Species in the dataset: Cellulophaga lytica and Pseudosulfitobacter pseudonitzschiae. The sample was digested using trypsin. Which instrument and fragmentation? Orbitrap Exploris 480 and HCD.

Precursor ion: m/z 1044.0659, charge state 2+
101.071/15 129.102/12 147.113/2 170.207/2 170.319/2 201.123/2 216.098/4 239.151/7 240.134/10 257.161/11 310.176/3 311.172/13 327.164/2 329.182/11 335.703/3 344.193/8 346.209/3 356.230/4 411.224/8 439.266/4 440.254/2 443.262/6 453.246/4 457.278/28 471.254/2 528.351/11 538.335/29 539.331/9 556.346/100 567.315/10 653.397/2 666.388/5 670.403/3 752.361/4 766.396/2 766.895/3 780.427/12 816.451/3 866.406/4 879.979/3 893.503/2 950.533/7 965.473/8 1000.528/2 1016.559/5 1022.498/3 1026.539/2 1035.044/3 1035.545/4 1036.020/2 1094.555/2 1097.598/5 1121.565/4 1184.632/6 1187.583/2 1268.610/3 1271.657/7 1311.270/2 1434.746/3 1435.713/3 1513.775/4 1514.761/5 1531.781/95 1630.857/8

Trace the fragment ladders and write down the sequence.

Precursor m/z 1044.0659 at 2+ works out to 2086.117 Da neutral mass.

Take water plus a proton (19.018) as the start and read the y series from the C-terminus:
y1 147.113: +128.095 = K
y2 310.176: +163.063 = Y
y3 411.224: +101.048 = T
y ion 567.315: +156.091 = possibly R, or G + V (order not shown)
y ion 666.388: +99.073 = V
y ion 780.427: +114.039 = N
y ion 893.503: +113.076 = L/I
y ion 950.533: +57.030 = G
y ion 1097.598: +147.065 = F
y ion 1184.632: +87.034 = S
y ion 1271.657: +87.025 = S
y ion 1531.781: +260.124 = possibly L/I + M(+15.99), or P + Y (order not shown)
y ion 1630.857: +99.076 = V
Going from the last y ion to the whole peptide (MH+): 456.27 = a stretch of undetermined residues

The b series goes from the N-terminus, and its starting value is a proton (1.007):
b2 201.123: +200.116 = possibly L/I + S, or T + V (order not shown)
b3 329.182: +128.059 = Q
b4 457.278: +128.096 = K
b5 556.346: +99.068 = V
b6 653.397: +97.051 = P

Joining the ladders at b 653.397 and y 1271.657: 163.08 = Y

Sequence with mass gaps: <gap 200.116>QKVPYSSFGLNV<gap 156.091>TYK. I and L are not distinguished.

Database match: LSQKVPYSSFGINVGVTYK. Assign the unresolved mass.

200.116: LS, 200.116 by calculation
156.091: GV, 156.090 by calculation
Total: 2086.110 Da calculated, 2086.117 Da from the precursor.

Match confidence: 99%
Fragment annotation:
147.113 y1
310.176 y2
411.224 y3
567.315 y5
666.388 y6
780.427 y7
893.503 y8
950.533 y9
1097.598 y10
1184.632 y11
1271.657 y12
1531.781 y14
766.396 y14^2+
1630.857 y15
879.979 y16^2+
201.123 b2
329.182 b3
457.278 b4
556.346 b5
653.397 b6
129.102 y1-18
1513.775 y14-18
1514.761 y14-17
311.172 b3-18
439.266 b4-18
440.254 b4-17
538.335 b5-18
528.351 a5
1035.545 precursor-17^2+
216.098 SQ internal
257.161 QK internal
344.193 SQK internal
356.230 QKV internal
443.262 SQKV internal
101.071 immonium Q
766.895 y14^2+ M+1